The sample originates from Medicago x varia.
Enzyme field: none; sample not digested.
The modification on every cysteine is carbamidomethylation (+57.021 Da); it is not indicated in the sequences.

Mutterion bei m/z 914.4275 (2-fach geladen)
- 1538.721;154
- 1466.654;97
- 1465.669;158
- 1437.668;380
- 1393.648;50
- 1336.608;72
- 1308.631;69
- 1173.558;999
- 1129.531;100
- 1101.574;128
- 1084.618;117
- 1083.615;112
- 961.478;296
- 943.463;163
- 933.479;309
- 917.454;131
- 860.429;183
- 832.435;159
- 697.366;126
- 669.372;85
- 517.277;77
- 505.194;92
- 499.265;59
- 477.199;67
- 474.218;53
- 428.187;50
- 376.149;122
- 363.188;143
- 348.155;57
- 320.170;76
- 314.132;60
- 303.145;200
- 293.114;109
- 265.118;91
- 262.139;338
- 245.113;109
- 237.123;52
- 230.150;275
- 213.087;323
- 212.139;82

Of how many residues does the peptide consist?
Number of residues: 14.

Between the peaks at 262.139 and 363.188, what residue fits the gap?
The residue matching the gap of 101.049 is threonine (T), residue mass 101.048.

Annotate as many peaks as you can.
b9+ = 1173.56, a11+ = 1437.67, y2+ = 262.14, internal PD = 213.09, a7+ = 933.48, b7+ = 961.48, internal TK = 230.15, b2-NH3+ = 303.15, b6+ = 860.43, b7-H2O+ = 943.46, a6+ = 832.44, b11+ = 1465.67, y3+ = 363.19, b5+ = 697.37, internal PDY = 376.15, internal YE = 293.11, y2-NH3+ = 245.11, internal PDYE = 505.19, internal TY = 265.12, a5+ = 669.37, internal TK-H2O = 212.14, b4-NH3+ = 517.28, b2+ = 320.17, b10+ = 1336.61, a10+ = 1308.63, internal YTPD = 477.20, internal TPD = 314.13, y4-H2O+ = 474.22, internal TY-CO = 237.12

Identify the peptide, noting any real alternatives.
YRLTYYTPDYETKD [near certain]